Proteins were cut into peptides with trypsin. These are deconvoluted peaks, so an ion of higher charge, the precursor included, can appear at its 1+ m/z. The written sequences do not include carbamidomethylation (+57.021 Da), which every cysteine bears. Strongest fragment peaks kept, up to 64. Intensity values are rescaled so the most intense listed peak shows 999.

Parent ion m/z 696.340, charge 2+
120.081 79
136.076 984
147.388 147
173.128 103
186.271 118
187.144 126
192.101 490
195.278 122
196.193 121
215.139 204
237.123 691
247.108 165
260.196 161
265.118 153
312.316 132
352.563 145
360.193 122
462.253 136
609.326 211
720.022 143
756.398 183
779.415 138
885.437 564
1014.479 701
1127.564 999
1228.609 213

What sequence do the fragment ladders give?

Charge 2+ and m/z 696.340 put the neutral mass of the precursor at 1390.665 Da.

y-ion ladder, read starting at the C-terminus, from H2O plus a proton (19.018):
y2 260.196: +241.178 = possibly K + L/I (order not shown)
y4 462.253: +202.057 = possibly D + S (order not shown)
y5 609.326: +147.073 = F
y6 756.398: +147.072 = F
y7 885.437: +129.039 = E
y8 1014.479: +129.042 = E
y9 1127.564: +113.085 = L/I
y10 1228.609: +101.045 = T
Step from the last y ion to MH+: 163.06 = Y

These singly charged ions give only part of the sequence: YTLEEFF[202.057 Da][241.178 Da]. Read L as L or I.

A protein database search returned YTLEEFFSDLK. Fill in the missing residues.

202.057 = SD (calculated 202.059)
241.178 = LK (calculated 241.179)
The whole peptide comes to 1390.666 Da, against 1390.665 measured.

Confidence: 99%
Fragment matches:
y(2)	260.196
y(4)	462.253
y(5)	609.326
y(6)	756.398
y(7)	885.437
y(8)	1014.479
y(9)	1127.564
y(10)	1228.609
b(2)	265.118
b(2)-H2O	247.108
b(3)-H2O	360.193
a(2)	237.123
int TL-CO	187.144
int TL	215.139
imm(F)	120.081
imm(Y)	136.076